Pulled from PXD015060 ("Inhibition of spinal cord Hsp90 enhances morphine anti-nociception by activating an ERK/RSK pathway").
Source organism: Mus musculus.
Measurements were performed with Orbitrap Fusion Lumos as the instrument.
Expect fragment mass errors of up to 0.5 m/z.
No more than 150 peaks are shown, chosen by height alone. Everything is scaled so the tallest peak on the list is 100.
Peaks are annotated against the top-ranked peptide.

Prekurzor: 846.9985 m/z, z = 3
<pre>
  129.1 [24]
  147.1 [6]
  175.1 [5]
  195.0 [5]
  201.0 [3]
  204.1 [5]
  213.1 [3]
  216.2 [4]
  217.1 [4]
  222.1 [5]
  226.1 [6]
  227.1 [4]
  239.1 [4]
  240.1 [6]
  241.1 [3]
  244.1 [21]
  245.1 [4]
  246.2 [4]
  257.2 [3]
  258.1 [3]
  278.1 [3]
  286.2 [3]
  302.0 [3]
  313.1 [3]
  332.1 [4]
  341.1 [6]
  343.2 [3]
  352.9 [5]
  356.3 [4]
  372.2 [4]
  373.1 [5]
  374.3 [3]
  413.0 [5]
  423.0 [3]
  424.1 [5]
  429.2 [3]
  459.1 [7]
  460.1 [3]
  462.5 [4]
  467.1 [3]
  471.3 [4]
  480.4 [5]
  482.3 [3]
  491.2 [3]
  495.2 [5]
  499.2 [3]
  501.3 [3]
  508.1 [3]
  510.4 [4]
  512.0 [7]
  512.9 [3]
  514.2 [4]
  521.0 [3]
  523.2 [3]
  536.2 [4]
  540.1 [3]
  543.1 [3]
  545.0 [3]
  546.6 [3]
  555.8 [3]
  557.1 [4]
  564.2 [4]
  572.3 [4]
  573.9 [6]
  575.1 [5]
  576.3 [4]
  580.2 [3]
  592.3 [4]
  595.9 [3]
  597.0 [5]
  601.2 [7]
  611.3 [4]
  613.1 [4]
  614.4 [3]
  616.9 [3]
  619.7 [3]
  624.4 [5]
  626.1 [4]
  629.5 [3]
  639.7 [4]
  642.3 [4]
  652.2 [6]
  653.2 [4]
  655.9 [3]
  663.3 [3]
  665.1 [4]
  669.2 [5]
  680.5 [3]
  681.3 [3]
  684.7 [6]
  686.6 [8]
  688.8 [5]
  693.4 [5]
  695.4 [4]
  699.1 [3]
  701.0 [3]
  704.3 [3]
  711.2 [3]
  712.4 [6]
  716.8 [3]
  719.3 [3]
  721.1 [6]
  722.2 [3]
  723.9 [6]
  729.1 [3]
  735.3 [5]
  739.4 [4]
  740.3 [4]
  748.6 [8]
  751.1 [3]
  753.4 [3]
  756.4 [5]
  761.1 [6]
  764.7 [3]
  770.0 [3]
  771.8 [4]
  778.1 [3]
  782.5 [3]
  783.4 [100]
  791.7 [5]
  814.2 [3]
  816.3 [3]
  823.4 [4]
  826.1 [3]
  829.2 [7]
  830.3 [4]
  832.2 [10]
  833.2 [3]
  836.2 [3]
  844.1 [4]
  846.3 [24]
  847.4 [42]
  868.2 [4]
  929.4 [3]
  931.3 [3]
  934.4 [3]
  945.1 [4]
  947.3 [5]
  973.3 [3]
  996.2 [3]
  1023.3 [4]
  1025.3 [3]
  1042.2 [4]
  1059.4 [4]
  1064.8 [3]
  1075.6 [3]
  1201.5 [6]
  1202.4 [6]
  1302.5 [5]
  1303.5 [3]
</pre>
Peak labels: y2 at 244.1, y3 at 372.2, y4 at 459.1, y7 at 832.2, y8 at 947.3, b3 at 424.1, b7 at 868.2, b2(2+) or y1-H2O at 129.1, y7 M+1 at 833.2
Candidate: QKS[Phospho]DAEEDGVTGS[Phospho]QDEEDSKPK (0.90) / QKS[Phospho]DAEEDGVT[Phospho]GSQDEEDSKPK (0.05)
The peaks do not settle the modification site.
Calculated mass: 2537.9684 Da; Mass error: +2.1 ppm; Bonds covered: 7 of 21; From protein: Calnexin (Canx, P35564); Protein positions: 551-572; Species: Mus musculus; Order not shown by the fragments: Q1-S3, D4-E7, D8-Q14, E16-D18, P21-K22